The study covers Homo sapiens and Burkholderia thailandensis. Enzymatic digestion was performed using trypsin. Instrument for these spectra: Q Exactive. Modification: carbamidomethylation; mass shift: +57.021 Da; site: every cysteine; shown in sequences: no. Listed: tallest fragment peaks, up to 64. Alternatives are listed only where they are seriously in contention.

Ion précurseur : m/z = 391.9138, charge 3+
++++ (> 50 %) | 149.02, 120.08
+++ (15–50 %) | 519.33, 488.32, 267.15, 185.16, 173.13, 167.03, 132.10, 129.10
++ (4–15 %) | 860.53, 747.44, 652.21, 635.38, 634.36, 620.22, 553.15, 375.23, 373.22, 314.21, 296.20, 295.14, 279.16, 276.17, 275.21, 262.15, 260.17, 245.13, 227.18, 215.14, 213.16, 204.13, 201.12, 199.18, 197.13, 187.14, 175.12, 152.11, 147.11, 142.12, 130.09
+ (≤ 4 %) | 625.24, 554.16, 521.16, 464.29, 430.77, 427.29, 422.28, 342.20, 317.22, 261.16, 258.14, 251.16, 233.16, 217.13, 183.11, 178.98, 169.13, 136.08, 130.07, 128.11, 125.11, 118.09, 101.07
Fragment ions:
120.08: Imm-F
129.10: y_1-H2O
130.09: y_1-NH3
147.11: y_1
187.14: a_2
197.13: b_2-H2O
215.14: b_2
260.17: y_4(2+)
275.21: y_2
296.20: b_3-H2O
314.21: b_3
342.20: int(LID)
373.22: int(PFK)
422.28: y_3
427.29: b_4
430.77: y_7(2+)
519.33: y_4
634.36: y_5
747.44: y_6
860.53: y_7
First choice: LTVLIDPFKK - 99%
Formula: C57H96N12O14
Error: +2.3 ppm
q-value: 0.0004
Organism: Burkholderia thailandensis
Order not shown by the fragments: L1-T2